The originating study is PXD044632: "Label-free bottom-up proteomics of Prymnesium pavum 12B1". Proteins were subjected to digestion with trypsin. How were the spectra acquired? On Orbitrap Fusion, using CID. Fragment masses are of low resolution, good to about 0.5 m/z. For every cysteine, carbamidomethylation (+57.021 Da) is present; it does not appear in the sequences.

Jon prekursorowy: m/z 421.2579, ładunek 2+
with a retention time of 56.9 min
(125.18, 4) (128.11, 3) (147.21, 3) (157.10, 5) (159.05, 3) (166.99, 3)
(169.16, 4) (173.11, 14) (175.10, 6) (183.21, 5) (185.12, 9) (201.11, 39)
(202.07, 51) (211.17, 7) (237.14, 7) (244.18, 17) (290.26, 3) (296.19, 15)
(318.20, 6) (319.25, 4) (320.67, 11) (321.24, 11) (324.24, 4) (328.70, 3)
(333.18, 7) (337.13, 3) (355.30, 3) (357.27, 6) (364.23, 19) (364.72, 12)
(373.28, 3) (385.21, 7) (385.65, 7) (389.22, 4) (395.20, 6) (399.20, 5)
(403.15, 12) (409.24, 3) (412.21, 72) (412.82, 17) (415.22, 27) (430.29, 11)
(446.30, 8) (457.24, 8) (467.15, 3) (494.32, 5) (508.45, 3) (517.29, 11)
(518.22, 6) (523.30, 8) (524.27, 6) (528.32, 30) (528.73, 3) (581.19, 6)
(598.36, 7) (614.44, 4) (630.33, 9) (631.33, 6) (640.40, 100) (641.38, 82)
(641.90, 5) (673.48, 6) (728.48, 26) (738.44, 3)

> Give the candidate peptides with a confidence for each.
LSLANVPK - very high, 99%

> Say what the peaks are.
147.21  y1+
244.18  y2+
457.24  y4+
528.32  y5+
641.38  y6+
321.24  y6++
728.48  y7+
364.72  y7++
201.11  b2+
385.21  b4+
598.36  b6+
183.21  b2-H2O+
296.19  b3-H2O+
173.11  a2+
357.27  a4+
412.21  precursor-H2O++

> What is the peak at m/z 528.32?
m/z: 528.32 | Ion: y5+ | Description: the last 5 residues (ANVPK), charge 1+

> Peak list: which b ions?
b2, b4 and b6.